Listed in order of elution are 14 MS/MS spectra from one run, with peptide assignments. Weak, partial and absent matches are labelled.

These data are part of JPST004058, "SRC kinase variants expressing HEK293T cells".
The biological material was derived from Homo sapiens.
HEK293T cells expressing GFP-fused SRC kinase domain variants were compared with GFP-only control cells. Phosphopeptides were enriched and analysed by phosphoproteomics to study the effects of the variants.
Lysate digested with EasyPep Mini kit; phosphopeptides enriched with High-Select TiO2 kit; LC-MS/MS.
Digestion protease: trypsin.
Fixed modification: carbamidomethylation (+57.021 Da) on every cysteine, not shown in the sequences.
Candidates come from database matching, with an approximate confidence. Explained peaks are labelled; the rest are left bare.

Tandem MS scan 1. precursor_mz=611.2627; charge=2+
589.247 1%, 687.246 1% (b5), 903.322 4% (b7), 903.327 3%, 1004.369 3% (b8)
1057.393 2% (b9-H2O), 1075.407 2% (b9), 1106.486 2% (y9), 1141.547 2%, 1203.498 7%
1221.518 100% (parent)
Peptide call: DRY[+79.9663]ATTDTAK (0.90)
Observed mass: 1220.511 Da
Residues whose order the peaks leave open: R2-T5, T6-D7

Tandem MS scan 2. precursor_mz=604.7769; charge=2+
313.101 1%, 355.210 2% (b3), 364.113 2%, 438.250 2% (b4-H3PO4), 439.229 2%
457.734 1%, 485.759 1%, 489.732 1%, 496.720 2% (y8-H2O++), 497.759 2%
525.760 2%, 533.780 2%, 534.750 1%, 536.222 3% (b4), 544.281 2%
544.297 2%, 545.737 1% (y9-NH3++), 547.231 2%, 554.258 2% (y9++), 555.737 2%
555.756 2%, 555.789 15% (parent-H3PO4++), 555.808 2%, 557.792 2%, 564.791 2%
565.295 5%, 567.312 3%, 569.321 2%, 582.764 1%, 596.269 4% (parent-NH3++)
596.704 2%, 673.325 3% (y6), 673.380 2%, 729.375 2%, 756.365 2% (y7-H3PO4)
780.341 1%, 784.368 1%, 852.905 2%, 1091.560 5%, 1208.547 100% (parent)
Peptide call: TPRT[+79.9663]PASQDR (0.90)
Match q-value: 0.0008
Observed mass: 1207.539 Da
Residues whose order the peaks leave open: P2-R3, P5-R10

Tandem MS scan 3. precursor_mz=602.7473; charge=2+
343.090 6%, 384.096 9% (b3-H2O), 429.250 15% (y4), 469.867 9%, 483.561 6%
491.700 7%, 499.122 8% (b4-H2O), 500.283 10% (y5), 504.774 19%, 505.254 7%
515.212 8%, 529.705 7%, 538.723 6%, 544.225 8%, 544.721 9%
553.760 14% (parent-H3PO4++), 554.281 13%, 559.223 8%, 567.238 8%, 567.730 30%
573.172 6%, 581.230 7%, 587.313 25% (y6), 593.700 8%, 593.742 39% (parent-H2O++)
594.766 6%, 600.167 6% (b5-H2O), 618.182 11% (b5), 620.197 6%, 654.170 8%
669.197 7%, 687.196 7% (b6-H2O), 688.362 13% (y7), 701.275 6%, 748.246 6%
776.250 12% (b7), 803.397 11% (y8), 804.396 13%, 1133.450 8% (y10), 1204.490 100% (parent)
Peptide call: ASY[+79.9663]DTSAPNAK (0.99)
Observed mass: 1203.480 Da
Residues whose order the peaks leave open: S2-Y3, P8-K11

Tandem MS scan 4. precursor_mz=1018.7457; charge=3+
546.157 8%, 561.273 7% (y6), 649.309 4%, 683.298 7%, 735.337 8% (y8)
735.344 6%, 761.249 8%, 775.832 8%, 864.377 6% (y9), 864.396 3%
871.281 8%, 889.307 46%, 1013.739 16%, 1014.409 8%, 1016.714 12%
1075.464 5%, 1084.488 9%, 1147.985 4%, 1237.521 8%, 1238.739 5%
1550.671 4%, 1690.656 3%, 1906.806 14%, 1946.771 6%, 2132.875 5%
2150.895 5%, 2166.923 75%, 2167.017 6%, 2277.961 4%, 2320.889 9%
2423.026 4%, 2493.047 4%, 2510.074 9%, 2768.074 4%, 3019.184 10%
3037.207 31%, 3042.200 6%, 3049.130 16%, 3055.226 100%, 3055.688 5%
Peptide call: [-17.0265]-QSSY[+79.9663]SQQPYNNQGQQQNM[+15.9949]ESSGSQGGR (0.25) or [-17.0265]-QSSYSQQPY[+79.9663]NNQGQQQNM[+15.9949]ESSGSQGGR (0.15) or [-17.0265]-QS[+79.9663]SYSQQP[+15.9949]YNNQGQQQNMESSGSQGGR (0.10)
Observed mass: 3053.215 Da

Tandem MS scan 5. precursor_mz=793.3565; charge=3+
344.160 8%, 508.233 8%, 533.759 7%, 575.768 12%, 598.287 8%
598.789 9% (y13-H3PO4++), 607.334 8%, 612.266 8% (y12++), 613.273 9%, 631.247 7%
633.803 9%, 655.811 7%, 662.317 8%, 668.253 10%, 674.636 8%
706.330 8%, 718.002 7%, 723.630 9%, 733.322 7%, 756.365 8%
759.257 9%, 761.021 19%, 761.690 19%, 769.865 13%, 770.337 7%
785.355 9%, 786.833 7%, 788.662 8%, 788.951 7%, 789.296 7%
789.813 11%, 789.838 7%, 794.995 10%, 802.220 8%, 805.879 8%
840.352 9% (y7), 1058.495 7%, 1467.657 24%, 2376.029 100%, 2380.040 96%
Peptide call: APVQPQQS[+79.9663]PAAAPGGTDEKPS[+79.9663]GK (0.55)
Observed mass: 2377.048 Da

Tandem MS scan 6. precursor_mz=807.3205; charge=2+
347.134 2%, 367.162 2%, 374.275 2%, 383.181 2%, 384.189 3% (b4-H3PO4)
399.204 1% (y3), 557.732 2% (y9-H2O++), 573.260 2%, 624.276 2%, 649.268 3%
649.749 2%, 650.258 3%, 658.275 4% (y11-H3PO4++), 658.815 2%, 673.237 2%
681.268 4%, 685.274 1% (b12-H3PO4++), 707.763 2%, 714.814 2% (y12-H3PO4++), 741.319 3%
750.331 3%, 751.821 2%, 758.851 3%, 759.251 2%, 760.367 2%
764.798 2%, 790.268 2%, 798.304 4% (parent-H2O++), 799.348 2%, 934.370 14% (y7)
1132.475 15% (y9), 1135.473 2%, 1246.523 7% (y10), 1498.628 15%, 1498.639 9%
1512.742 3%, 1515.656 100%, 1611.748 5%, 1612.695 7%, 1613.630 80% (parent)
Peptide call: SLS[+79.9663]NPTPDYCHDK (0.95)
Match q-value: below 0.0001
Observed mass: 1612.626 Da
Residues whose order the peaks leave open: S1-S3, P5-T6, P7-C10, H11-K13

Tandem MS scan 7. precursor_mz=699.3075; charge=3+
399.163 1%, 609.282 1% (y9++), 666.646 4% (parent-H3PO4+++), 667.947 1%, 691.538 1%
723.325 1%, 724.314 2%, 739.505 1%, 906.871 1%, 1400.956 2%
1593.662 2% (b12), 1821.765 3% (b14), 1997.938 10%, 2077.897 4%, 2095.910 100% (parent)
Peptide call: SRIES[+79.9663]PERTDVY[+79.9663]VEQK (0.35) or S[+79.9663]RIESPERTDVY[+79.9663]VEQK (0.15)
Observed mass: 2094.901 Da

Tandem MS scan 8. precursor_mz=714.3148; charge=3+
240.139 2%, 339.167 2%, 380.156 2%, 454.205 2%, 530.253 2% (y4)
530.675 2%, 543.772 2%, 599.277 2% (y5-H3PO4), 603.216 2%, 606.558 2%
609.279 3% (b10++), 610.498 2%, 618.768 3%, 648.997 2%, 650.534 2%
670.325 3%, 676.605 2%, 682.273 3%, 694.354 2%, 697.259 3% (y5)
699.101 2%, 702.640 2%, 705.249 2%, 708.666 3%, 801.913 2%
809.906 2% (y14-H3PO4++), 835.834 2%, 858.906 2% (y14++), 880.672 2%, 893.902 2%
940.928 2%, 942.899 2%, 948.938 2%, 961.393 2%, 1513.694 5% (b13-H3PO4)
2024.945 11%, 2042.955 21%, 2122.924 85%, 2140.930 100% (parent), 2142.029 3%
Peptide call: EKS[+79.9663]PVREPVDNLS[+79.9663]PEER (0.90)
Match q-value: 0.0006
Observed mass: 2139.923 Da
Residues whose order the peaks leave open: E1-S3, P4-D10, N11-L12, P14-R17

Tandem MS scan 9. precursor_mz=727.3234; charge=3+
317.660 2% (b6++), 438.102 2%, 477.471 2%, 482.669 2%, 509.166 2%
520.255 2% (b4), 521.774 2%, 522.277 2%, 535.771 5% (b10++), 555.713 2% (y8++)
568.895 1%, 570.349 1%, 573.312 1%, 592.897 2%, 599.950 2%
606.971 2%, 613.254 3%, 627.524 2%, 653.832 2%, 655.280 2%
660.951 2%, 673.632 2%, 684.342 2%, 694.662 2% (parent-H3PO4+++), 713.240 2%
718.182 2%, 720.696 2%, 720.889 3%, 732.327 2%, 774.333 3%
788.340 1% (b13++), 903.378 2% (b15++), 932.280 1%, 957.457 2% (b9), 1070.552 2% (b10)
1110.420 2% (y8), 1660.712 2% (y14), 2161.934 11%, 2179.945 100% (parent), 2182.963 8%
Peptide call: RPEHGGPPELFY[+79.9663]DETEAR (0.90)
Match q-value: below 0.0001
Observed mass: 2178.948 Da
Residues whose order the peaks leave open: R1-H4, P7-E9, F11-D13, E14-T15, E16-R18

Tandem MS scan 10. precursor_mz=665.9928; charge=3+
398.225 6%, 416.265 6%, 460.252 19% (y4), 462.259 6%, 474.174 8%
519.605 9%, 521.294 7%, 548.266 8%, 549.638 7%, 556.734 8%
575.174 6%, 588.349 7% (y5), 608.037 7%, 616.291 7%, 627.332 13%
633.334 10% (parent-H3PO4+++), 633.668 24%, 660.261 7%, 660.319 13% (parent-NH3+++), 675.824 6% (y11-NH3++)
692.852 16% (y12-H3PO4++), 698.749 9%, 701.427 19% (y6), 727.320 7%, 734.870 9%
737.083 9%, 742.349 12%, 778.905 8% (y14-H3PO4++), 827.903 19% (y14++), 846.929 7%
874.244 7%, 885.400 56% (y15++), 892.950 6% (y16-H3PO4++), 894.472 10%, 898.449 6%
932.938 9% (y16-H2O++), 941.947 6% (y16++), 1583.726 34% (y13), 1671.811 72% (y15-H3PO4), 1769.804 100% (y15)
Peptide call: ILDATDQES[+79.9663]LELKPTSR (0.95)
Observed mass: 1994.957 Da
Residues whose order the peaks leave open: T5-E11, P14-R17

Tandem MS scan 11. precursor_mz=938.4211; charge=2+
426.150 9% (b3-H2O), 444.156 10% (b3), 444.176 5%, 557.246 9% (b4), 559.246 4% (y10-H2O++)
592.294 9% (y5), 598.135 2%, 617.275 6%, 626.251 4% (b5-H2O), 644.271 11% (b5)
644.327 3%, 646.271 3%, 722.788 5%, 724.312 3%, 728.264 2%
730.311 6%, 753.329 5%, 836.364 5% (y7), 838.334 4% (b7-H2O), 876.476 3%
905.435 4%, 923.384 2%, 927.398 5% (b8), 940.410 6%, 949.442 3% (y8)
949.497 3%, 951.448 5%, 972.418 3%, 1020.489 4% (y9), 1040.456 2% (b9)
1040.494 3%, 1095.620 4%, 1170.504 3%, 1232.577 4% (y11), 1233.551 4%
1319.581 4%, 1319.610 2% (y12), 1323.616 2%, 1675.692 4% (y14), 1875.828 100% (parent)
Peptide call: VTY[+79.9663]LSPDAIEDTESQK (0.99)
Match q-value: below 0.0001
Observed mass: 1874.828 Da
Residues whose order the peaks leave open: V1-T2, P6-D7, E10-D11, T12-K16

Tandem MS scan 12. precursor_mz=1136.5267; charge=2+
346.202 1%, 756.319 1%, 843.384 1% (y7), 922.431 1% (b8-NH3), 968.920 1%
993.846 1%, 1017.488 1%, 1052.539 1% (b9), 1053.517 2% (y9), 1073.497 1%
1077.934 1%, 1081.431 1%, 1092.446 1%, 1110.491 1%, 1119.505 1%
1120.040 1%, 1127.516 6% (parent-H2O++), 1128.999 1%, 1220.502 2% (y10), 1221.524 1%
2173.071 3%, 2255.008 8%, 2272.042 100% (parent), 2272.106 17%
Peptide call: QPLEQNQTIS[+79.9663]PLSTYEESK (0.60)
Observed mass: 2271.039 Da

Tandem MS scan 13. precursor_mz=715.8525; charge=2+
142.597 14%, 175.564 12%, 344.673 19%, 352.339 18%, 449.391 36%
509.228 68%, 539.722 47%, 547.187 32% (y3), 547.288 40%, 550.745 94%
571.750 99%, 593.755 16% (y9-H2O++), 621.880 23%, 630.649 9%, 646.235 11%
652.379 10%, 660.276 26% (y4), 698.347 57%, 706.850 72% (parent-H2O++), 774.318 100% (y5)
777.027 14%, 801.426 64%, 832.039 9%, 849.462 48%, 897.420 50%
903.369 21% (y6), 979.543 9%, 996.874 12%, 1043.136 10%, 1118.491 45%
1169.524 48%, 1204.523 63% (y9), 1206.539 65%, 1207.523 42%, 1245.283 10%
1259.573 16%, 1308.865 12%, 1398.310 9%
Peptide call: LISTLENLY[+79.9663]ER (0.99)
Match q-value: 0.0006
Observed mass: 1429.690 Da
Residues whose order the peaks leave open: S3-L5, Y9-R11

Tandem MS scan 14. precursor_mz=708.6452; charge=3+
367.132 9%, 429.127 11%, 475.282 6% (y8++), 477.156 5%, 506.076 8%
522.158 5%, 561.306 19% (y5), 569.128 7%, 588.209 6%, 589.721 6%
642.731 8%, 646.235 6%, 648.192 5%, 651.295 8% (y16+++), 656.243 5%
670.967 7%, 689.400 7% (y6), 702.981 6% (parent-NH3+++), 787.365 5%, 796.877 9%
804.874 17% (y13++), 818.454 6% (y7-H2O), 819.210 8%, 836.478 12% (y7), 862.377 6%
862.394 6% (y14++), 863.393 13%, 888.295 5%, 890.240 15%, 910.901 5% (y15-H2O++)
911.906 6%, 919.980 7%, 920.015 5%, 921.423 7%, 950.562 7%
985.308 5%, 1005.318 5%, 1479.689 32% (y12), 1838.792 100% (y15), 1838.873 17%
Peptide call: DGIDDESY[+79.9663]EAIFKPVMSK (0.85)
Observed mass: 2122.914 Da
Residues whose order the peaks leave open: D1-G2, S7-A10, P14-K18